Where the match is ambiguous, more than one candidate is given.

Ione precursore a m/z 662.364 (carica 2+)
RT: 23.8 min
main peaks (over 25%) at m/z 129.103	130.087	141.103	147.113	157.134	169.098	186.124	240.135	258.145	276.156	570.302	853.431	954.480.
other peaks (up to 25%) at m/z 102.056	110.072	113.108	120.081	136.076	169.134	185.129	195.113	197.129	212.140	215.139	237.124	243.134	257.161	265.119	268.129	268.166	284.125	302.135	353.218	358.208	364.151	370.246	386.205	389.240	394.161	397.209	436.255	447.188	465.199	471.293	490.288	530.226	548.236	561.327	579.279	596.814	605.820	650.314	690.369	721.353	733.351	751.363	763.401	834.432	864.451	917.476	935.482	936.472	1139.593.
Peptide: IAK[Carbamidomethyl]TYEATLEK, 90%
PTMs: carbamidomethylation on K3
Intensity explained: 60%
Bonds covered: 10 of 10
Protein: Albumin (ALB, P35747)
Organism: Equus caballus
Neutral mass: 1322.713 Da
Residues whose order the peaks leave open: none
Ions assigned: 129.103 y(1)-H2O, 147.113 y(1), 258.145 y(2)-H2O, 130.087 y(1)-NH3, 954.480 y(8), 276.156 y(2), 157.134 a(2), 853.431 y(7), 570.302 y(9)++, 917.476 b(8)-H2O, 257.161 internal AK[Carbamidomethyl], 389.240 y(3), 102.056 imm. E, 561.327 y(5), 605.820 y(10)++, 490.288 y(4), 690.369 y(6), 265.119 internal TY, 185.129 b(2), 394.161 internal TYE, 136.076 imm. Y, 834.432 b(7), 1139.593 y(9), 364.151 internal YEA, 215.139 internal TL, 237.124 internal TY-CO, 936.472 y(8)-H2O, 471.293 b(4), 935.482 b(8), 763.401 b(6), 243.134 internal LE, 370.246 b(3), 284.125 internal EAT-H2O, 465.199 internal TYEA, 353.218 b(3)-NH3, 579.279 internal K[Carbamidomethyl]TYE, 302.135 internal EAT, 358.208 internal AK[Carbamidomethyl]T, 596.814 y(10)-H2O++, 197.129 internal TL-H2O

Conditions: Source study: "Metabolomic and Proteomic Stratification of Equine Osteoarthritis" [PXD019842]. Sampled organism(s): Equus caballus. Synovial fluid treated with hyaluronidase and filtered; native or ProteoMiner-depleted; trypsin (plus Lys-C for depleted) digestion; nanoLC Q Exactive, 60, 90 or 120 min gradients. Conditions of this sample: material: synovial fluid; extract: native (no depletion). Digested with trypsin. The data come from Q Exactive.